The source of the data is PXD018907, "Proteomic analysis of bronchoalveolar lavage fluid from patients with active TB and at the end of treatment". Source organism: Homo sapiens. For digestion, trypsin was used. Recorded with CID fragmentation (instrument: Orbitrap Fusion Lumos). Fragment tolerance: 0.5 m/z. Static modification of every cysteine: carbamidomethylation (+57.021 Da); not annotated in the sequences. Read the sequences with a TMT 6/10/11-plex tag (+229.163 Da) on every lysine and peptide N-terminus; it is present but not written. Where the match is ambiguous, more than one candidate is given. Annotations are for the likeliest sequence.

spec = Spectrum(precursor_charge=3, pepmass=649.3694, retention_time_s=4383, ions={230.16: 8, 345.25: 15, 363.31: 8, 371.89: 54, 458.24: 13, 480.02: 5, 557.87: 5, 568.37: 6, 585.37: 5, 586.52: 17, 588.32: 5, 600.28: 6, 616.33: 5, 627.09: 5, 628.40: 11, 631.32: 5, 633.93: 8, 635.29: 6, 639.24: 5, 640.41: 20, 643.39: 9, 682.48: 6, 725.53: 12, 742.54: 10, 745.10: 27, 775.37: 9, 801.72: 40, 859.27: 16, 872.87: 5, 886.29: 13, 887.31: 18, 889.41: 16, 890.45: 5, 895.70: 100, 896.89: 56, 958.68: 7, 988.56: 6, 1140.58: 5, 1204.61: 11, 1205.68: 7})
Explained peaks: y4 = 742.54 | y4++ = 371.89 | y6 = 958.68 | y6++ = 480.02 | y8++ = 557.87 | y9++ = 586.52 | y11++ = 745.10 | y12++ = 801.72 | b1 = 345.25 | b2 = 458.24 | b4 = 775.37 | b6 = 889.41 | b7 = 988.56 | b9 = 1204.61 | b12++ = 886.29 | y3-NH3 = 628.40 | y4-NH3 = 725.53 | a3 = 616.33 | b6 isotope = 890.45 | b9 isotope = 1205.68
Candidate: DIWMGGVSEPLKR, 0.99
Chemical formula: C82[13C]8H146N20[15N]2O23S; Calculated mass: 1945.0861 Da; Precursor error: +0.1 ppm; Explained intensity: 49%; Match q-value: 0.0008; From protein: Myeloperoxidase (MPO, P05164); Position in protein: 641-653; Protein's organism: Homo sapiens; Precursor neutral mass: 1945.086 Da; Termini: one end was not made by the enzyme; Stretches of unproven order: W3-M4, S8-E9, P10-K12